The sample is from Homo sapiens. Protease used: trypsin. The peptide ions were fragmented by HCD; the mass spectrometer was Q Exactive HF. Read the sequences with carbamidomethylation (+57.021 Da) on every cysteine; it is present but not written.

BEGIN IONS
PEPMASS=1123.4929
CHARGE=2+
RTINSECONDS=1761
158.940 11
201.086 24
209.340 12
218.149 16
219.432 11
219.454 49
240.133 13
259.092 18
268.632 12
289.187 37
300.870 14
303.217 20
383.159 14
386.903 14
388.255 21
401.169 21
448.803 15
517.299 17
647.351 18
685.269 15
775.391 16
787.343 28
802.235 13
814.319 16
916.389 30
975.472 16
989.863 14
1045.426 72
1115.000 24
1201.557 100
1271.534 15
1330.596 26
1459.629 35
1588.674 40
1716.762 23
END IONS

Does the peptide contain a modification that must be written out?
No reportable modification.

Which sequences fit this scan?
1. EAAEEKEEEPEAEEEEVAAK (99%)

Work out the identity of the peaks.
b2 at 201.086; y2 at 218.149; EE internal at 259.092; y3 at 289.187; b4-H2O at 383.159; y4 at 388.255; b4 at 401.169; y5 at 517.299; PEAEEE internal at 685.269; y7 at 775.391; b7 at 787.343; b8 at 916.389; y9 at 975.472; b9 at 1045.426; p-NH3++ at 1115.000; y11 at 1201.557; b11 at 1271.534; y12 at 1330.596; y13 at 1459.629; y14 at 1588.674; y15 at 1716.762

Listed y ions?
y2, y3, y4, y5, y7, y9, y11, y12, y13, y14 and y15.

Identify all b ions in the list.
b2, b4, b7, b8, b9 and b11.